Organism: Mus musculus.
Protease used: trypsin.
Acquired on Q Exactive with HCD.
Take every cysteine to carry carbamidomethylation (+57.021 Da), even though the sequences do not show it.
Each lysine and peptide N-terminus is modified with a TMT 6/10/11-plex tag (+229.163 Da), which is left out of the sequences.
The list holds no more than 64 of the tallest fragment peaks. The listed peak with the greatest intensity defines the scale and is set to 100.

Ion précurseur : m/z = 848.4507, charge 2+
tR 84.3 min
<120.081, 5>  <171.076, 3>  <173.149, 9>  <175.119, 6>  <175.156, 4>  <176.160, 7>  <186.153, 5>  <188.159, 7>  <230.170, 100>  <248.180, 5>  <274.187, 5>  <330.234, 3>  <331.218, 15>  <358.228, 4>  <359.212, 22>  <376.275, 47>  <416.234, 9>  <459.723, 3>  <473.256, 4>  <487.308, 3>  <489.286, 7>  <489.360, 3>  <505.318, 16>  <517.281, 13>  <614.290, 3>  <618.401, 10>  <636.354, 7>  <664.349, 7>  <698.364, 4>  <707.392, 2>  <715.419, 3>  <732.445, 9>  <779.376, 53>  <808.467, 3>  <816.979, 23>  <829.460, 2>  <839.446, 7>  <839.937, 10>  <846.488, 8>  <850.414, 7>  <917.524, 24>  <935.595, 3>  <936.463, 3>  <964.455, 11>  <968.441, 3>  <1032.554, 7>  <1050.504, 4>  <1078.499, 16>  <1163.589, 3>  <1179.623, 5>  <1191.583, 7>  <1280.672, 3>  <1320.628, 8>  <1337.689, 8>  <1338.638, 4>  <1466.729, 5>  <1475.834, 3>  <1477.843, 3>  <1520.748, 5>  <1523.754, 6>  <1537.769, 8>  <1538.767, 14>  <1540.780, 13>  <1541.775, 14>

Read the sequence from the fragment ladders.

The precursor has m/z 848.4507 and charge 2+, which gives a neutral mass of 1694.887 Da.

Here is the y series, read from the C-terminus and starting from water plus a proton (19.018):
y1 376.275: +357.257 = K(+229.16)
y2 505.318: +129.043 = E
y3 618.401: +113.083 = L/I
y4 732.445: +114.044 = N
y5 846.488: +114.043 = N
y6 917.524: +71.036 = A
y7 1032.554: +115.030 = D
y8 1179.623: +147.069 = F
y9 1280.672: +101.049 = T
y10 1337.689: +57.017 = G
From: last y ion; to: whole peptide (MH+); difference: 358.21 = E with the terminal +229.16

b ladder (N-terminus first), start = proton (1.007):
b1 359.212: +358.205 = E with the terminal +229.16
b2 416.234: +57.022 = G
b3 517.281: +101.047 = T
b4 664.349: +147.068 = F
b5 779.376: +115.027 = D
b6 850.414: +71.038 = A
b7 964.455: +114.041 = N
b8 1078.499: +114.044 = N
b9 1191.583: +113.084 = L/I
b10 1320.628: +129.045 = E
Between the last b ion and the whole peptide (MH+ - H2O): 357.26 = K(+229.16)

The peptide EGTFDANNLEK is the match, with a theoretical mass of 1694.888 Da. Caveat: nothing in these steps tells L from I.

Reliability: 99%
Peak identities: y1 +K 376.275; y2 +E 505.318; y3 +L 618.401; y4 +N 732.445; y5 +N 846.488; y6 +A 917.524; y7 +D 1032.554; y8 +F 1179.623; y9 +T 1280.672; y10 +G 1337.689; b1 +E 359.212; b2 +G 416.234; b3 +T 517.281; b4 +F 664.349; b5 +D 779.376; b6 +A 850.414; b7 +N 964.455; b8 +N 1078.499; b9 +L 1191.583; b10 +E 1320.628; y2-18 487.308; y4-17 715.419; y5-17 829.460; a1 331.218; a3 489.286; a4 636.354; a7 936.463; a8 1050.504; a9 1163.589; p-18^2 839.446; p-17^2 839.937; immonium F 120.081; whole tag 230.170